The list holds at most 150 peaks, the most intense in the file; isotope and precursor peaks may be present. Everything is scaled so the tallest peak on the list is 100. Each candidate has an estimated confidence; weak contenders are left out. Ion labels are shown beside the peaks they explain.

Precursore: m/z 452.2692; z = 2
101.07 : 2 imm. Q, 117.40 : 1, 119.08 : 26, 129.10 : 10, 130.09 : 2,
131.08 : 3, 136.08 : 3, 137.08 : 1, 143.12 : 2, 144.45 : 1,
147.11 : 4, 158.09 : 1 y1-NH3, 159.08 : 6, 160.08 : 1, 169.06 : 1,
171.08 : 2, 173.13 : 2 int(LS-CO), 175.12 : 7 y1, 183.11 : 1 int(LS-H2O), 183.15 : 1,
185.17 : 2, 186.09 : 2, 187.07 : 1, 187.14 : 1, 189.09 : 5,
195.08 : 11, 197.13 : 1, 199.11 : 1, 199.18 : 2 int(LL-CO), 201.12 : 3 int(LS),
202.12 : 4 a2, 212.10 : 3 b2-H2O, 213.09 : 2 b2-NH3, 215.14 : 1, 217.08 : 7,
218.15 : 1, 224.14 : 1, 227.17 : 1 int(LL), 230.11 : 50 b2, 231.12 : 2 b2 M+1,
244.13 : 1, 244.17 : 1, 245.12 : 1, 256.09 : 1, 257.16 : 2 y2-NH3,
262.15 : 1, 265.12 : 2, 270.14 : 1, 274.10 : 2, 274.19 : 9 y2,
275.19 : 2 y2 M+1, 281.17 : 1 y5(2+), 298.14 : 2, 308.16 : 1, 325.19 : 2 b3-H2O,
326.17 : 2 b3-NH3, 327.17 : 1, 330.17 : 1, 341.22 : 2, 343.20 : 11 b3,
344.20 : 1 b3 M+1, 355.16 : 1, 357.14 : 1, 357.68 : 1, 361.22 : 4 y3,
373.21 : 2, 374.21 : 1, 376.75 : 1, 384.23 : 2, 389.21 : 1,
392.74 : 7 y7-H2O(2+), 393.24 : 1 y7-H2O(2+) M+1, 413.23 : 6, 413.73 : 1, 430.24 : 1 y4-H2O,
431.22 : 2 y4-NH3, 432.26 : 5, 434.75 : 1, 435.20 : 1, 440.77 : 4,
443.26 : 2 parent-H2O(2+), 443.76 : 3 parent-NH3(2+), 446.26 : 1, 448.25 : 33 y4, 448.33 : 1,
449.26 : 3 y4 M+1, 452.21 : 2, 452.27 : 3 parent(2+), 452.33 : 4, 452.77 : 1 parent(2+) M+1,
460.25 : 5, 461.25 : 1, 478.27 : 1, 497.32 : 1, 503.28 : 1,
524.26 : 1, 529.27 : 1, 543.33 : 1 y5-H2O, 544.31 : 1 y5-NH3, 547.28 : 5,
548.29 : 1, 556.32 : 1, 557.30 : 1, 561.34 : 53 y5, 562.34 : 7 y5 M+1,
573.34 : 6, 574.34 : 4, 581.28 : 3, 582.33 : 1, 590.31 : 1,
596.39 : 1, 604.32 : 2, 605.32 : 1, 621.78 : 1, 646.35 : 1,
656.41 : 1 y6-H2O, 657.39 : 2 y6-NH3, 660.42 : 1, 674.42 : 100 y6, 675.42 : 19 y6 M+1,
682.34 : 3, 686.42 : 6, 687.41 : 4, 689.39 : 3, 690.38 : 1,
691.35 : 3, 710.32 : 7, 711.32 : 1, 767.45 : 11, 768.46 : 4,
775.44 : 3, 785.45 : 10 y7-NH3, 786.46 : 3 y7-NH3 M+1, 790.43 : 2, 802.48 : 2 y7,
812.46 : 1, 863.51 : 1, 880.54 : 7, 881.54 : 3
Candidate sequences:
* TQLLSSVR (99%)
PTMs: none
Chemical formula: C38H70N12O13
Calculated monoisotopic mass: 902.5185 Da
Intensity explained: 60%
Protein's organism: Cellulophaga lytica
Observed mass: 902.524 Da
Order taken from the database: none

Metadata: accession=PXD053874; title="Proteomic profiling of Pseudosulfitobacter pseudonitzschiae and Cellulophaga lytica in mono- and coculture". Species listed for the study: Cellulophaga lytica and Pseudosulfitobacter pseudonitzschiae. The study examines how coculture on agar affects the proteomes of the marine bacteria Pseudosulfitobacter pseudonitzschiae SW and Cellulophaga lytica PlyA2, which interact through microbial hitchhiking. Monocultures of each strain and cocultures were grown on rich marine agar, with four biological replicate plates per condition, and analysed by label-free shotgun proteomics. Proteolytic enzyme: trypsin. The peptide ions were fragmented by HCD; the mass spectrometer was Orbitrap Exploris 480.